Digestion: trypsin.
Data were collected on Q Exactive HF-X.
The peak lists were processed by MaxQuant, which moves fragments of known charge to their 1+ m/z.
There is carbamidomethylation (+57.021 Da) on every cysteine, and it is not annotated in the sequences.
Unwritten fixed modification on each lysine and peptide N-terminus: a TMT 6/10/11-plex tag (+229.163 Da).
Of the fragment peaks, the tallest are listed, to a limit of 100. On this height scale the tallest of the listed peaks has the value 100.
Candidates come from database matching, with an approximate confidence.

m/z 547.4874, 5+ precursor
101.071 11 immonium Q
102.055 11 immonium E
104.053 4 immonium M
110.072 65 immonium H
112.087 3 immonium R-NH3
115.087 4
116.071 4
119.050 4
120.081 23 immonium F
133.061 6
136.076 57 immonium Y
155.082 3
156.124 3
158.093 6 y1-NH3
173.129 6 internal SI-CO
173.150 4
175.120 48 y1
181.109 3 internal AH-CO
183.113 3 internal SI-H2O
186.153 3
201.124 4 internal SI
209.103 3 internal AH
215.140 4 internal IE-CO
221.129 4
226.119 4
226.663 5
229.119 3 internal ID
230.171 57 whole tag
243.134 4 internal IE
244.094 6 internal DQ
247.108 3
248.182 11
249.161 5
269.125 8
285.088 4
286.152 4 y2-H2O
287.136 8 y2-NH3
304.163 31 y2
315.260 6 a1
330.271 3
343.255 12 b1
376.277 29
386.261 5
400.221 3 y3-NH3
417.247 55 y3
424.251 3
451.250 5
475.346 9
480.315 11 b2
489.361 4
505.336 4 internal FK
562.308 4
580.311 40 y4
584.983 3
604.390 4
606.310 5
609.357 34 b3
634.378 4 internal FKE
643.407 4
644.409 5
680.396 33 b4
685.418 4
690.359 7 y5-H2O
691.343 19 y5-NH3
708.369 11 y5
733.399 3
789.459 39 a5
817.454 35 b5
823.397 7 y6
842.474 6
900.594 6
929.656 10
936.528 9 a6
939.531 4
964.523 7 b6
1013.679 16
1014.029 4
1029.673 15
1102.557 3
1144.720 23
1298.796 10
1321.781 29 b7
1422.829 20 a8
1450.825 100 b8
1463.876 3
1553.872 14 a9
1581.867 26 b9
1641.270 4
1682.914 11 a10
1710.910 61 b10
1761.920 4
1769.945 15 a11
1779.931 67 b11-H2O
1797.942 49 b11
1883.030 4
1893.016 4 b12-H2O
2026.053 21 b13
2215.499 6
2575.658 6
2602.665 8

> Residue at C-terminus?
It is arginine (R).

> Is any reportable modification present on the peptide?
No, there is none to report.

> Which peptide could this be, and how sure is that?
1) LHEAHFKEMESIDQYIER - 99%

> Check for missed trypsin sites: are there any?
Count: 1. Location: after K7.